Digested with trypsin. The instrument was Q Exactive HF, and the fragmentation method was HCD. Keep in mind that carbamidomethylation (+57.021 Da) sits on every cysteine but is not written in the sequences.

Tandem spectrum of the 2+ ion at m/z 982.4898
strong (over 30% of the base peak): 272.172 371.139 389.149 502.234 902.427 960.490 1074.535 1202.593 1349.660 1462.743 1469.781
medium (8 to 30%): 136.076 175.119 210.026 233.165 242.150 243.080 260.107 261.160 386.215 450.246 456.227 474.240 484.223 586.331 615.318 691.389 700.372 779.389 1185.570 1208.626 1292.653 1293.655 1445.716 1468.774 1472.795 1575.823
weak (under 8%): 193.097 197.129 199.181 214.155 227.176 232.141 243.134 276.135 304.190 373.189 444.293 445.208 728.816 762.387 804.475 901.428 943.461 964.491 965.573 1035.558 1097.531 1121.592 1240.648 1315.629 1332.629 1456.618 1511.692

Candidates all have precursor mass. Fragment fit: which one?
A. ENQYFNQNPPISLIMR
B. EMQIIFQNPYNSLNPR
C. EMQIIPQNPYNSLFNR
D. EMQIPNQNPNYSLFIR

EMQIIFQNPYNSLNPR, labeled B. The matched b and y ions number 1 for A, 15 for B, 7 for C and 5 for D.

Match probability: 99%
Fragment ions:
y1+ 175.12
y2+ 272.17
y3+ 386.22
y5+ 586.33
y6+ 700.37
y8+ 960.49
y9+ 1074.54
y10+ 1202.59
y11+ 1349.66
y12+ 1462.74
y13+ 1575.82
b3+ 389.15
b4+ 502.23
b5+ 615.32
b6+ 762.39
y8-NH3+ 943.46
y10-NH3+ 1185.57
y11-NH3+ 1332.63
y12-NH3+ 1445.72
b2-H2O+ 243.08
b3-H2O+ 371.14
b4-H2O+ 484.22
a4+ 474.24
internal-II-CO 199.18
internal-QI-CO 214.16
internal-II 227.18
internal-IF-CO 233.17
internal-QI 242.15
internal-MQ 260.11
internal-IF 261.16
internal-FQ 276.14
internal-MQI 373.19
immonium Y 136.08